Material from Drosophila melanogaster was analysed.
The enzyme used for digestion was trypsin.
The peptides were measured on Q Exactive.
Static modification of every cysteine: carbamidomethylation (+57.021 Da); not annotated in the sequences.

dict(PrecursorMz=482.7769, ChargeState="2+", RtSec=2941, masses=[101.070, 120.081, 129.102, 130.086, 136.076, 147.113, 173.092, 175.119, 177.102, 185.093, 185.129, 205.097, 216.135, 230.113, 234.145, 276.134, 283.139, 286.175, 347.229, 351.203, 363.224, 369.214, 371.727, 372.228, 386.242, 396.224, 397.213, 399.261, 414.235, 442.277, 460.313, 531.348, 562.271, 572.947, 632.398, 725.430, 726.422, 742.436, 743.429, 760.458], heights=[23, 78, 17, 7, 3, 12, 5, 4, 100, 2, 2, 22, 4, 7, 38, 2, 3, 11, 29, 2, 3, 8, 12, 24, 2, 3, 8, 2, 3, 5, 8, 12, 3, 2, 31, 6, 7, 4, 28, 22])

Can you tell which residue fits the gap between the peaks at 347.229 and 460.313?
It works out to 113.084, which fits leucine or isoleucine (L/I) (residue mass 113.084).

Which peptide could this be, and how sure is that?
GFQTAIISK
Conf.: 99%

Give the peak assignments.
immonium Q at 101.070, immonium F at 120.081, y1-18 at 129.102, y1-17 at 130.086, y1 at 147.113, internal TA at 173.092, a2 at 177.102, internal AI at 185.129, b2 at 205.097, y2-18 at 216.135, internal QT at 230.113, y2 at 234.145, internal FQ at 276.134, internal TAI at 286.175, y3 at 347.229, y7-18^2 at 371.727, internal TAII at 399.261, internal QTAI at 414.235, y4 at 460.313, y5 at 531.348, y6 at 632.398, y7-17 at 743.429, y7 at 760.458